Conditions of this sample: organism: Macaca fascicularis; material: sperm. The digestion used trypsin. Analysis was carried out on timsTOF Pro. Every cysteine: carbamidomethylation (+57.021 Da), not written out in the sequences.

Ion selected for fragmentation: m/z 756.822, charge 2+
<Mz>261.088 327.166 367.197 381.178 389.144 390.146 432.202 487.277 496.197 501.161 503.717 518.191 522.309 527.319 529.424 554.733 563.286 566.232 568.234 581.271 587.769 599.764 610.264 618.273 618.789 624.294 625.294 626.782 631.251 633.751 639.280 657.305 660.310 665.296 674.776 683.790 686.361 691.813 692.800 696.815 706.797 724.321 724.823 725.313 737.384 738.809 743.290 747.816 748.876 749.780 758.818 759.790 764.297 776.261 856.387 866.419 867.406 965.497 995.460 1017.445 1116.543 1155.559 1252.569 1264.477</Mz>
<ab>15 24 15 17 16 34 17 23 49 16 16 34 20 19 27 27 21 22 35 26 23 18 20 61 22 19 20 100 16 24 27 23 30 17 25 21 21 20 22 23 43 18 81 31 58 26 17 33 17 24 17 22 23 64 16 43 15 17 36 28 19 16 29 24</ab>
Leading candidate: MEQEEELKDM[Oxidation]SK
Posterior probability: 99%
Could also be: none found
PTMs: oxidation on M10 | Explained intensity: 43% | Backbone bonds with an ion: 8 of 11 | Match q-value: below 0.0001 | Order not shown by the fragments: M1-E2, M10-K12
Assigned peaks:
626.782,y10^2+
724.823,parent-CH4SO^2+
776.261,b6
618.273,y10-NH3^2+
737.384,y6
496.197,y4
866.419,y7
995.460,y8
518.191,b4
747.816,parent-H2O^2+
1252.569,y10
1017.445,b8
674.776,b11-H2O^2+
624.294,y5
381.178,y3
432.202,y4-CH4SO
389.144,b3
501.161,b4-NH3
631.251,b10-H2O^2+
261.088,b2